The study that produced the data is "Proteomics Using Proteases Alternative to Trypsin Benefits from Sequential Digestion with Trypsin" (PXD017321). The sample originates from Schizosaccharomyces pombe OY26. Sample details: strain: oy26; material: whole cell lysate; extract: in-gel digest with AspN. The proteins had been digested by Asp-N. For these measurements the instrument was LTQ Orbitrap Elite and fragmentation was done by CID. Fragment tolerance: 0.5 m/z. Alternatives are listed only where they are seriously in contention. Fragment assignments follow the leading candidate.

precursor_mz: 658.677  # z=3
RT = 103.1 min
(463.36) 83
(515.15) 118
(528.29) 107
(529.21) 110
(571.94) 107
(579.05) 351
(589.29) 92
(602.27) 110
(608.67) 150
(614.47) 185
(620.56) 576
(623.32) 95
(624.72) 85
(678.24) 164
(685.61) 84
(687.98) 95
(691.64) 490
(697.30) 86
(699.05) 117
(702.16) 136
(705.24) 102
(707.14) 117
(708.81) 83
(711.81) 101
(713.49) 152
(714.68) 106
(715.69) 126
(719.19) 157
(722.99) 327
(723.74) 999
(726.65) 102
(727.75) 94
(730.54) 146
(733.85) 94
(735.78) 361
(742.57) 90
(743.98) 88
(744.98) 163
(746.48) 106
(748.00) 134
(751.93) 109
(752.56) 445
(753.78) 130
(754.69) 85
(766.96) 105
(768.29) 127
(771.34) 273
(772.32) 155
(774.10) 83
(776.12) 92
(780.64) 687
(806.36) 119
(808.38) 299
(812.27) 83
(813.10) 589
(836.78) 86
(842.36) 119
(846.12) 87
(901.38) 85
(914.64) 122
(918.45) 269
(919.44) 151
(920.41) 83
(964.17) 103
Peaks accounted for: y4 528.29; y6 771.34; y7 918.45; y11 2+ 687.98; y15 3+ 620.56; b6 713.49; b7 842.36; b13 2+ 780.64; b14 2+ 846.12; b15 2+ 914.64; y12 2+ or b12 2+ 723.74; y6 13C 772.32; y7 13C 919.44
Peptide: DERKALETLFNELMHK (prob. 0.99)
PTMs: none
Chemical formula: C86H140N24O27S
Bonds covered: 10 of 15
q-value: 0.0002
Species: Schizosaccharomyces pombe